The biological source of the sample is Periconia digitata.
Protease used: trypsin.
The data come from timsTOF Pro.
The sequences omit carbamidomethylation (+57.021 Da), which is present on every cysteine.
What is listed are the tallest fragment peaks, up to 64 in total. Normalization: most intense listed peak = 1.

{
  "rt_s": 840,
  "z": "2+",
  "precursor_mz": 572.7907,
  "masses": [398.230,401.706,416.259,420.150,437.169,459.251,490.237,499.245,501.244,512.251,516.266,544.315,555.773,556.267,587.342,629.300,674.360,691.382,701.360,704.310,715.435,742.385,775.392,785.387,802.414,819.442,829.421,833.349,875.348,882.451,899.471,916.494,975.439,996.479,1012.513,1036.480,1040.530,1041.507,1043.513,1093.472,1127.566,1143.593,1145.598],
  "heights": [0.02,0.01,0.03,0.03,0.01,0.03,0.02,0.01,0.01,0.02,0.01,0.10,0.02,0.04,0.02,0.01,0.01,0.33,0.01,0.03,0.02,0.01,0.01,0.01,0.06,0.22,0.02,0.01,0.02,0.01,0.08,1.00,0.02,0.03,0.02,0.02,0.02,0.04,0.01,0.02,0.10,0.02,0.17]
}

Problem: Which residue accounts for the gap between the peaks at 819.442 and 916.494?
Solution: The step is 97.052; proline (P) has residue mass 97.053 and matches it.

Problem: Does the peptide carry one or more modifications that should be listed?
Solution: No.

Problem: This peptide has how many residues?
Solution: It has 9 residues.

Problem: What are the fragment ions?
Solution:
y3+: 416.259
internal-PQFQ: 501.244
y4+: 544.315
internal-PQFQQ: 629.300
y5-NH3+: 674.360
y5+: 691.382
internal-PQFQQL: 742.385
y6-NH3+: 802.414
y6+: 819.442
y7-NH3+: 899.471
y7+: 916.494

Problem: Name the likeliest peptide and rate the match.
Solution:
1. NNPQFQQLR (high)

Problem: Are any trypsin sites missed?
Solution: Missed cleavages: none.

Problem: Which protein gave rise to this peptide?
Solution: UV excision repair protein RAD23 (PDIGIT_LOCUS3976, A0A9W4U8V3), residues 266 to 274.

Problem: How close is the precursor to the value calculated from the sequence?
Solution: Compared with the calculated m/z (572.7965), the error amounts to -10.2 ppm.